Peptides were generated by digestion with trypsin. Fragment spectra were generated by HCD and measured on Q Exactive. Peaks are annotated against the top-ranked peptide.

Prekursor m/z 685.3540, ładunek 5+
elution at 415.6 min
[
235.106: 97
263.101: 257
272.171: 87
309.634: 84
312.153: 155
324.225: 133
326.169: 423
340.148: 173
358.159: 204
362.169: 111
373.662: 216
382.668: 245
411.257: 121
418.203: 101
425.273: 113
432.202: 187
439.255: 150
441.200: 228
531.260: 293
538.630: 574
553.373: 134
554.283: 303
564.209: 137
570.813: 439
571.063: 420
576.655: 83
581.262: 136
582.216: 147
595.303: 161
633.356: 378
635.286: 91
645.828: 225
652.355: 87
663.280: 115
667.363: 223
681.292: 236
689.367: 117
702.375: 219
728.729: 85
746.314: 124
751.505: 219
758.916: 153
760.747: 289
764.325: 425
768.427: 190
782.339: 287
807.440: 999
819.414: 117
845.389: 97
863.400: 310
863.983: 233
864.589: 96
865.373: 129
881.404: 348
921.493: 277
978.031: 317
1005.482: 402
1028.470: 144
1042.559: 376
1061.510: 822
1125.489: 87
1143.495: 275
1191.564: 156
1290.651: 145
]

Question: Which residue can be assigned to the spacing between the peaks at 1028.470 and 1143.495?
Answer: The separation is 115.025, consistent with aspartate (D) at residue mass 115.027.

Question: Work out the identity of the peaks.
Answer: 807.44: y13++ | 1061.51: y8 | 538.63: y13+++ | 764.33: b7-H2O | 326.17: internal PVE | 1042.56: y17++ | 881.40: b8 | 978.03: y16++ | 863.40: b8-H2O | 554.28: internal PVELD | 531.26: y8++ | 760.75: y19+++ | 782.34: b7 | 921.49: y15++ | 1143.50: b10 | 263.10: internal FD | 382.67: b7-H2O++ | 681.29: b6 | 863.98: y14++ | 441.20: b8++ | 645.83: y10++ | 667.36: internal PVELDL | 702.38: y11++ | 358.16: internal ELD | 432.20: b8-H2O++ | 340.15: internal ELD-H2O | 595.30: y9++ | 312.15: internal DPV | 758.92: y12++ | 439.26: internal PVEL | 582.22: b5 | 1290.65: y10 | 1028.47: b9 | 564.21: b5-H2O | 581.26: y4 | 324.23: internal LPL | 663.28: b6-H2O | 425.27: internal PLLT | 362.17: internal VFD | 418.20: y3 | 235.11: internal FD-CO | 1125.49: b10-H2O | 652.36: y16+++

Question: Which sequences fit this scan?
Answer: ESNHNVTVFDPVELDLPLLTKPVFHYQDR
ID confidence: almost certain

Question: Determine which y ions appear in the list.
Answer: y3, y4, y8, y9, y10, y11, y12, y13, y14, y15, y16, y17 and y19.

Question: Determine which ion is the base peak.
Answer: The signal at m/z 807.440 corresponds to y13++, namely the last 13 residues (PLLTKPVFHYQDR), charge 2+.

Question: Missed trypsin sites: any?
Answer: None were missed.